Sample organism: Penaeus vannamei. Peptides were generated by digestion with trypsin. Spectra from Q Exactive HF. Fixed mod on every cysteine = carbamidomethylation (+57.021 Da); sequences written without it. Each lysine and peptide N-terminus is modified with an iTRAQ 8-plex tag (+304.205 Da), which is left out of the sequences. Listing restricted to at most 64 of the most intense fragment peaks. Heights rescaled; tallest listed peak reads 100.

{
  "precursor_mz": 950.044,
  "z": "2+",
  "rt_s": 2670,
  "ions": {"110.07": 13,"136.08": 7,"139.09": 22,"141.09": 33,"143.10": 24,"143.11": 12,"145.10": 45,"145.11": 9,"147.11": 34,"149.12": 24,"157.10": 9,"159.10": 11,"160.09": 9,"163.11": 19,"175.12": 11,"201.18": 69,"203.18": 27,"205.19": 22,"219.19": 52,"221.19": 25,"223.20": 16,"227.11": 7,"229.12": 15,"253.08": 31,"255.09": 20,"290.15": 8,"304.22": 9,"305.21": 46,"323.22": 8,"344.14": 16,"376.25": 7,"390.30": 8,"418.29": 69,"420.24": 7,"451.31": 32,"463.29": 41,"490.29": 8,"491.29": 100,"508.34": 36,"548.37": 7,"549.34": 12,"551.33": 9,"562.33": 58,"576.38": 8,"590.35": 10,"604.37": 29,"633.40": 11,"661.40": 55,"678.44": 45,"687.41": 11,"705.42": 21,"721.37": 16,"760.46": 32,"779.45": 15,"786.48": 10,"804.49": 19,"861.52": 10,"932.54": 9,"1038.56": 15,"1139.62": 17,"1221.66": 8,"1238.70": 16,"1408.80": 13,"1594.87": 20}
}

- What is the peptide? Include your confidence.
  * WAVVTGSTDGIGK - 0.99

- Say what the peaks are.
  451.31 → y1+
463.29 → a1+
491.29 → b1+
508.34 → y2+
562.33 → b2+
633.40 → a3+
661.40 → b3+
678.44 → y4+
760.46 → b4+
861.52 → b5+
1038.56 → y8+
1139.62 → y9+
1221.66 → b9+
1238.70 → y10+
1408.80 → y12+